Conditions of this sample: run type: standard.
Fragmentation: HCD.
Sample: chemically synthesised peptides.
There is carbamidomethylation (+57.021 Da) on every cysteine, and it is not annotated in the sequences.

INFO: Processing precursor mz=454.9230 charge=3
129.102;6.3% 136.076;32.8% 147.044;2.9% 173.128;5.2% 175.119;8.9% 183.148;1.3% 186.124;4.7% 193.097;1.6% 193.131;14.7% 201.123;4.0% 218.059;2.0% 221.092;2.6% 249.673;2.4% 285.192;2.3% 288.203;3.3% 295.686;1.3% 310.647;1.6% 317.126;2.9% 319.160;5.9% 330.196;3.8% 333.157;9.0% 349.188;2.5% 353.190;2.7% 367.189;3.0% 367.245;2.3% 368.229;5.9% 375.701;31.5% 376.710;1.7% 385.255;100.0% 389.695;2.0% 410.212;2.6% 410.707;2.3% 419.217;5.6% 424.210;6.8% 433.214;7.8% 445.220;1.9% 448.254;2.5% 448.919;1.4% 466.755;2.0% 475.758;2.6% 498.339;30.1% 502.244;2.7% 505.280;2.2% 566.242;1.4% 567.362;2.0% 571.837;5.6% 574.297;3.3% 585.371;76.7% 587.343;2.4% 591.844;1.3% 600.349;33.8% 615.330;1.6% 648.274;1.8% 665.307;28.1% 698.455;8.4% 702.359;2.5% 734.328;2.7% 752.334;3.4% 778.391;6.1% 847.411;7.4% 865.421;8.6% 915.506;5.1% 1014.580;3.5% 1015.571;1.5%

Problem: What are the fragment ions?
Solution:
175.119,y1
288.203,y2
385.255,y3
193.131,y3++
498.339,y4
249.673,y4++
585.371,y5
698.455,y6
915.506,y8
1014.580,y9
571.837,y10++
600.349,y11++
221.092,b2
349.188,b3
448.254,b4
505.280,b5
665.307,b6
333.157,b6++
778.391,b7
389.695,b7++
865.421,b8
433.214,b8++
367.245,y3-H2O
368.229,y3-NH3
567.362,y5-H2O
648.274,b6-NH3
847.411,b8-H2O
424.210,b8-H2O++
193.097,a2
448.919,precursor-H2O+++
173.128,internal-IS-CO
186.124,internal-GK
201.123,internal-IS
218.059,internal-GC
285.192,internal-GKV
317.126,internal-VGC
445.220,internal-KVGC
136.076,imm Y

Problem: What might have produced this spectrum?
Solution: YGKVGCISLPLR 99%

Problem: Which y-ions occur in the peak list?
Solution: y1, y2, y3, y4, y5, y6, y8, y9, y10 and y11.

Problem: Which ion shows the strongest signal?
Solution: Ion y3 is the peak at m/z 385.255: the last 3 residues (PLR), charge 1+.